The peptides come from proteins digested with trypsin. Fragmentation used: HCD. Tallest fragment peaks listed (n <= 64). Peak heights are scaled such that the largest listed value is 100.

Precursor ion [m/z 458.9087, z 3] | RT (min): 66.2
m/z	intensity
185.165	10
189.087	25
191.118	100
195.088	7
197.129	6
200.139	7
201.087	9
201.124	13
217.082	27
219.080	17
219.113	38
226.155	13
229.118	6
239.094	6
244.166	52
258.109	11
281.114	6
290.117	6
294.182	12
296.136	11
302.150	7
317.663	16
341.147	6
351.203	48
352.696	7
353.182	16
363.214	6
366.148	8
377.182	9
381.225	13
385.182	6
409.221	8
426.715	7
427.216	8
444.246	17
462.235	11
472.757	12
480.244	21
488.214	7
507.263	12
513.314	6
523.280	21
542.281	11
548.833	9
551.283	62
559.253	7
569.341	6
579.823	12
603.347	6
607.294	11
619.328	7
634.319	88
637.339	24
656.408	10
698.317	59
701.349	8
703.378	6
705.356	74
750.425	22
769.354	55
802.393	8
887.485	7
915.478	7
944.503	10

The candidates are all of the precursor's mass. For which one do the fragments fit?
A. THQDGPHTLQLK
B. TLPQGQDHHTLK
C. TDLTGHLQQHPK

Which one? C, TDLTGHLQQHPK.

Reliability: near certain
Annotation: {"a2": 189.09, "y3++": 191.12, "b2": 217.08, "y2-H2O": 226.16, "y2": 244.17, "int TGH": 296.14, "y3-H2O": 363.21, "y3": 381.23, "int LTGH": 409.22, "y7++": 444.25, "y8++": 472.76, "y9++": 523.28, "y10++": 579.82, "y5": 637.34, "y6": 750.43, "y7": 887.49, "y8": 944.50}